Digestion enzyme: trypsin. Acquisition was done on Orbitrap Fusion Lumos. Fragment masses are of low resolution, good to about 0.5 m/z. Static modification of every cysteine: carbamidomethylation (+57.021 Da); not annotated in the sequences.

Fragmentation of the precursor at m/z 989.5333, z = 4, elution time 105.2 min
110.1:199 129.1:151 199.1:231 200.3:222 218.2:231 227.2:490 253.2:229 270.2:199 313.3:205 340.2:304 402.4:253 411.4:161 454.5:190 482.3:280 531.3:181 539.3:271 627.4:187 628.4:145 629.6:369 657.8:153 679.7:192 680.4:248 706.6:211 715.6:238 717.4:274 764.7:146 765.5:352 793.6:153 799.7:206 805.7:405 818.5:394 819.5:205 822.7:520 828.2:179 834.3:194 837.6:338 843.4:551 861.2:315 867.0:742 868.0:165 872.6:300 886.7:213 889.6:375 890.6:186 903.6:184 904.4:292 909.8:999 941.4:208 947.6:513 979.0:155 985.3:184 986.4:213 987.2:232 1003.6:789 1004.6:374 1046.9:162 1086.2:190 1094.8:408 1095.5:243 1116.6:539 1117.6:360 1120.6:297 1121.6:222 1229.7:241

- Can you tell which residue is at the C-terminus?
  K (lysine).

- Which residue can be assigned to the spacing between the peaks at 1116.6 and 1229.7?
  The peaks are 113.1 apart, matching leucine or isoleucine (L/I) with residue mass 113.1.

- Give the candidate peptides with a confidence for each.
  #1 LRPDVIVNAAAHTAVDKAESEPELAQLLNATSVEAIAK, confident, 99%

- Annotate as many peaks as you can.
  218.2 y(2), 402.4 y(4), 531.3 y(5), 717.4 y(7), 818.5 y(8), 889.6 y(9), 1003.6 y(10), 1116.6 y(11), 1229.7 y(12), 270.2 b(2), 482.3 b(4), 793.6 b(7), 454.5 b(8)++, 1120.6 b(11), 629.6 b(12)++, 715.6 b(14)++, 822.7 b(16)++, 886.7 b(17)++, 1094.8 b(21)++, 805.7 b(23)+++, 909.8 b(26)+++, 1046.9 b(30)+++, 129.1 y(1)-H2O, 313.3 y(3)-H2O, 253.2 b(2)-NH3, 986.4 b(19)++ or y(10)-NH3, 110.1 imm. H, 819.5 y(8) isotope, 1004.6 y(10) isotope, 1117.6 y(11) isotope, 1121.6 b(11) isotope

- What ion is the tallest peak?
  It is b(26)+++ at m/z 909.8: the first 26 residues (LRPDVIVNAAAHTAVDKAESEPELAQ), charge 3+.